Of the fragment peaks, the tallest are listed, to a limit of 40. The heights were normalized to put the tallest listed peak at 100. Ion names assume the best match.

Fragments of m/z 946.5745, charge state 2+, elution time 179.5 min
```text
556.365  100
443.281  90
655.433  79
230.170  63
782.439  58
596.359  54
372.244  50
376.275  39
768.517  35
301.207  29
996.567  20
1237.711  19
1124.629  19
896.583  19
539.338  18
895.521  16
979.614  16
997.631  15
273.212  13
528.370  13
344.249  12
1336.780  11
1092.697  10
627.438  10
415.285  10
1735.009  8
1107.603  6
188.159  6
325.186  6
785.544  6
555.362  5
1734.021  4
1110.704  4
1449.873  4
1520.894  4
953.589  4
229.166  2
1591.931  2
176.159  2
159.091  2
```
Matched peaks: 376.275 y1, 539.338 y2, 596.359 y3, 782.439 y4, 895.521 y5, 996.567 y6, 1124.629 y7, 1237.711 y8, 1336.780 y9, 1449.873 y10, 1520.894 y11, 1591.931 y12, 301.207 b1, 372.244 b2, 443.281 b3, 556.365 b4, 655.433 b5, 768.517 b6, 896.583 b7, 997.631 b8, 1110.704 b9, 1107.603 y7-NH3, 979.614 b8-H2O, 1092.697 b9-H2O, 273.212 a1, 344.249 a2, 415.285 a3, 528.370 a4, 627.438 a5, 159.091 imm W, 230.170 tag ion
Best match: (tmt)-AAALVLQTIWGYK(tmt)
Certainty: very strong
Chemical formula: C85[13C]8H148N18[15N]2O21; Monoisotopic mass: 1891.1337 Da; Precursor mass error: +0.4 ppm; Share of listed intensity explained: 95%; From protein: Catenin delta-1 (CTNND1, O60716); Residues: 821-833; Observed mass: 1891.134 Da

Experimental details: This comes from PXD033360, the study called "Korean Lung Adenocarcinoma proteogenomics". Source organism: Homo sapiens. Sample details: material: lung tissue; clinical group: never-smoker lung adenocarcinoma without EGFR or ALK alteration; extract: tryptic peptides, high-pH reversed-phase fraction, global proteome; fraction: 19. The peptides come from proteins digested with trypsin. Mass spectrometer Q Exactive, fragmentation HCD.